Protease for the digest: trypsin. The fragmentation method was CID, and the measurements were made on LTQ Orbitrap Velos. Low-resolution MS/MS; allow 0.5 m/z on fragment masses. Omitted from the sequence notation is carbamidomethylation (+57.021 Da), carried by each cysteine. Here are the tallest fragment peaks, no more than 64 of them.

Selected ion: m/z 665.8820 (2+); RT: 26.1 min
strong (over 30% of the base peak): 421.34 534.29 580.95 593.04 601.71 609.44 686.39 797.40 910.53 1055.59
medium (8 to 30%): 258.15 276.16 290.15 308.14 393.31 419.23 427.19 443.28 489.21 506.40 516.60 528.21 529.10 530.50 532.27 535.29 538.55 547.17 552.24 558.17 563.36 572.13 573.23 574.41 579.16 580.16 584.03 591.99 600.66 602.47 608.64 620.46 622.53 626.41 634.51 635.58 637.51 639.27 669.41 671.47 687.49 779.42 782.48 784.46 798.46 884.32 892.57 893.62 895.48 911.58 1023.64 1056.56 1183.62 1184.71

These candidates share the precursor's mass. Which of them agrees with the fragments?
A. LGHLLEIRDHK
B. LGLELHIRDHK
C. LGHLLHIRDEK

C (LGHLLHIRDEK).

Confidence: very strong
Peak labels: y2-H2O+ at 258.15, y2+ at 276.16, b3-H2O+ at 290.15, b3+ at 308.14, b4+ at 421.34, b5+ at 534.29, b5+ isotope at 535.29, y4+ at 547.17, y9++ at 580.95, b10++ at 593.04, y10++ at 609.44, b6+ at 671.47, y6-H2O+ at 779.42, b7+ at 784.46, y6+ at 797.40, y6+ isotope at 798.46, y7+ at 910.53, y7+ isotope at 911.58, y8+ at 1023.64, b9+ at 1055.59, b9+ isotope at 1056.56